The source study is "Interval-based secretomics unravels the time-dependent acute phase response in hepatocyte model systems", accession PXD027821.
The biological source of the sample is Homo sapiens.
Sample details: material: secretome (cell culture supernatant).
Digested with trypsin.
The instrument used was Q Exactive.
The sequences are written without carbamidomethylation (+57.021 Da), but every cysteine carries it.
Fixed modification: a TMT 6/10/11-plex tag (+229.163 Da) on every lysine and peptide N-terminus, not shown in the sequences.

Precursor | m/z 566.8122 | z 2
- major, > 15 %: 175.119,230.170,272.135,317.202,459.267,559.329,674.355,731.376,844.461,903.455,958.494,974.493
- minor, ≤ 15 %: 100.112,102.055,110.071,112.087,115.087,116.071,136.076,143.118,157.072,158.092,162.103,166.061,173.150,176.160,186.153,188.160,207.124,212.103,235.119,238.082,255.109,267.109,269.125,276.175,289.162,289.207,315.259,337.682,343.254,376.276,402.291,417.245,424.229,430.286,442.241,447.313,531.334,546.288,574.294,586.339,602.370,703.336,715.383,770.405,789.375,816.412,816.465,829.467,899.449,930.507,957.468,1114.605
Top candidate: SLEDGLNR
Probability: 0.99
Chemical formula: C44[13C]4H82N13[15N]O17 | Theoretical neutral mass: 1131.6087 Da | Precursor error: +1.0 ppm | Share of listed intensity explained: 64% | Bond coverage: 7 of 7 | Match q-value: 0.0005
Assignments:
m/z 459.267: y(4)
m/z 175.119: y(1)
m/z 731.376: b(5)
m/z 674.355: b(4)
m/z 230.170: tag ion
m/z 272.135: y(2)-NH3
m/z 844.461: b(6)
m/z 559.329: b(3)
m/z 317.202: b(1)
m/z 574.294: y(5)
m/z 158.092: y(1)-NH3
m/z 430.286: b(2)
m/z 816.465: a(6)
m/z 442.241: y(4)-NH3
m/z 112.087: Imm-R-NH3
m/z 289.207: a(1)
m/z 402.291: a(2)
m/z 102.055: Imm-E
m/z 703.336: y(6)
m/z 289.162: y(2)
m/z 531.334: a(3)